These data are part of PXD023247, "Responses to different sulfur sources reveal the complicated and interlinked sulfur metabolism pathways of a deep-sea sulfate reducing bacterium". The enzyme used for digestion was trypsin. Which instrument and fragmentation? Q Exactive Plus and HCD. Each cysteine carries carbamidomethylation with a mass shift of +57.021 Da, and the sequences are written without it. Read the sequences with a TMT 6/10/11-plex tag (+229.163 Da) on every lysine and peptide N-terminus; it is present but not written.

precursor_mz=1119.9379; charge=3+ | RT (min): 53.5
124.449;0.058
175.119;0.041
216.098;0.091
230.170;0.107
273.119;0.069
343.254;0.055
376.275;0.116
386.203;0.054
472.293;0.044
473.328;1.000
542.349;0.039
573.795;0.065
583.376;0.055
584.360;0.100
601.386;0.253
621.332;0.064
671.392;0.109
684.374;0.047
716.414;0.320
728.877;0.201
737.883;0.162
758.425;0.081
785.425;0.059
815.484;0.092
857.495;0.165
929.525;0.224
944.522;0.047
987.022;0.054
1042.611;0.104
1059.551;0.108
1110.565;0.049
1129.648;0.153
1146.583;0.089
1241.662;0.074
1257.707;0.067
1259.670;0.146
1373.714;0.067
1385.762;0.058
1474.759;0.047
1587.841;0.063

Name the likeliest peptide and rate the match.
AQIESVSDSINTLSGQLQQSLNVDQPK
Probability correct: 0.99

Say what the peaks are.
int. NT (216.098); intact tag (230.170); int. SGQ (273.119); y1 (376.275); int. LSGQ (386.203); y2 (473.328); b3 (542.349); y3-18 (583.376); y3-17 (584.360); y3 (601.386); b4 (671.392); y10-18(2+) (684.374); y4 (716.414); b5 (758.425); y5 (815.484); b6 (857.495); y6 (929.525); b7 (944.522); y7 (1042.611); b8 (1059.551); y8 (1129.648); b9 (1146.583); b10-18 (1241.662); y9 (1257.707); b10 (1259.670); b11 (1373.714); y10 (1385.762); b12 (1474.759); b13 (1587.841)